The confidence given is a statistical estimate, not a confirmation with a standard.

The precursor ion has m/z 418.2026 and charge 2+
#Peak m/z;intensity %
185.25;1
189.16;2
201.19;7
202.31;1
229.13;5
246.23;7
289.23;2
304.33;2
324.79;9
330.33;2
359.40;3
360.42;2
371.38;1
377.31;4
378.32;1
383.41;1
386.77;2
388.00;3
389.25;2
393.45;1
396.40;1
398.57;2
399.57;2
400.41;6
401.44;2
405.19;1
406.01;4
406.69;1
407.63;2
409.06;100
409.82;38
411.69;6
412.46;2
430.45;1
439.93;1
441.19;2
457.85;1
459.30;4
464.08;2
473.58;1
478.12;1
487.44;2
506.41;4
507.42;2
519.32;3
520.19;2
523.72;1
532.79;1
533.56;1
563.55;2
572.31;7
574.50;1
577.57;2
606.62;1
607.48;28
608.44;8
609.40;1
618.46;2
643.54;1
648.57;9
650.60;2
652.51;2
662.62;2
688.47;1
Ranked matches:
1. DLTEMAR (prob. 90%)
Modified residues: none
Formula: C33H58N10O13S
Monoisotopic mass: 834.3906 Da
Precursor error: +0.1 ppm
Intensity explained: 54%
Cleavages seen: 4 of 6
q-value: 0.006
Measured neutral mass: 834.391 Da
Annotated peaks: 201.19 a2 | 246.23 y2 | 304.33 y5++ | 330.33 b3 | 377.31 y3 | 409.06 parent-H2O++ | 441.19 b4-H2O | 459.30 b4 | 506.41 y4 | 507.42 y4 M+1 | 572.31 b5-H2O | 607.48 y5 | 608.44 y5 M+1

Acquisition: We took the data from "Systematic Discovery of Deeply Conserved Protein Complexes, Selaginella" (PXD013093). The sample was obtained from Selaginella moellendorffii. Experimental condition: run type: fraction series; material: green tissue; extract: native protein extract, size exclusion chromatography; fraction: SEC fraction 20. Digestion enzyme: trypsin. The spectra were recorded on Orbitrap Fusion Lumos. MS2 resolution: low (0.5 m/z tolerance).